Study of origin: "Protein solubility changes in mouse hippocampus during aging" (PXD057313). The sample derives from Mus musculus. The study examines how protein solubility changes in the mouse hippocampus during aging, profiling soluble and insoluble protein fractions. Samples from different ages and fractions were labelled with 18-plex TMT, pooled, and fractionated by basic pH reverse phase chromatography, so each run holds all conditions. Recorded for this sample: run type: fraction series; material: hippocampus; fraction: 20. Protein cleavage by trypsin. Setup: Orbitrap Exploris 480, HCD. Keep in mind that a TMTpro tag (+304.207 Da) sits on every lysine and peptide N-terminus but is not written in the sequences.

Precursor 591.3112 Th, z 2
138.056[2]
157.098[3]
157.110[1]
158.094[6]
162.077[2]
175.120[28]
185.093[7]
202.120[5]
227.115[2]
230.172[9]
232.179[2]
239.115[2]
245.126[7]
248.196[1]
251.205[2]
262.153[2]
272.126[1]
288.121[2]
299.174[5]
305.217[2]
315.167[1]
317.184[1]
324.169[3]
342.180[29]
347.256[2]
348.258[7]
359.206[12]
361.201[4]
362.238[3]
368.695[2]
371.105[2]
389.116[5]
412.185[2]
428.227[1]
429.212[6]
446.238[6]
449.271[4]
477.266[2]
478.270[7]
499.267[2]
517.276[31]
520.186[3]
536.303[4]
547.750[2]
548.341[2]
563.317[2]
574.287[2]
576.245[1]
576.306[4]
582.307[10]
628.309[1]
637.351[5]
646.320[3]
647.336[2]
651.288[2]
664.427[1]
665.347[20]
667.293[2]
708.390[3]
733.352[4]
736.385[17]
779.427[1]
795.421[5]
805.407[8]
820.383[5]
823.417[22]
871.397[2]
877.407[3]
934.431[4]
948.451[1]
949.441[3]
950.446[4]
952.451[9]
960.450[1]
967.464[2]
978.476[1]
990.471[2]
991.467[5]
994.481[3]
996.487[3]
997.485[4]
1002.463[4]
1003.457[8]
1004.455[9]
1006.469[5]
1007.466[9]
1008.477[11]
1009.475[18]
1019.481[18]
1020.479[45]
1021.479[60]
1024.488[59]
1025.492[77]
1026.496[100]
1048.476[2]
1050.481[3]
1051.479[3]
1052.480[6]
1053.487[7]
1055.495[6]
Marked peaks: [(175.12, "y1 +R"), (262.15, "y2 +S"), (359.21, "y3 +P"), (446.24, "y4 +S"), (517.28, "y5 +A"), (646.32, "y6 +E"), (733.35, "y7 +S"), (820.38, "y8 +S"), (362.24, "b1 +G"), (449.27, "b2 +S"), (536.30, "b3 +S"), (665.35, "b4 +E"), (736.39, "b5 +A"), (823.42, "b6 +S"), (157.11, "y1-H2O"), (158.09, "y1-NH3"), (245.13, "y2-NH3"), (342.18, "y3-NH3"), (428.23, "y4-H2O"), (429.21, "y4-NH3"), (499.27, "y5-H2O"), (628.31, "y6-H2O"), (647.34, "b4-H2O"), (805.41, "b6-H2O"), (637.35, "a4"), (708.39, "a5"), (795.42, "a6"), (582.31, "prec-H2O^2"), (272.13, "int SPS"), (288.12, "int SEA"), (305.22, "tag ion")]
Call: GSSEASPSR
Assignment confidence: confident, 99%
Not ruled out: none
Modifications: only the fixed ones
Error: +5.9 ppm
Intensity explained: 30%
Bond coverage: 8 of 8
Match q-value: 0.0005
Precursor neutral mass: 1180.608 Da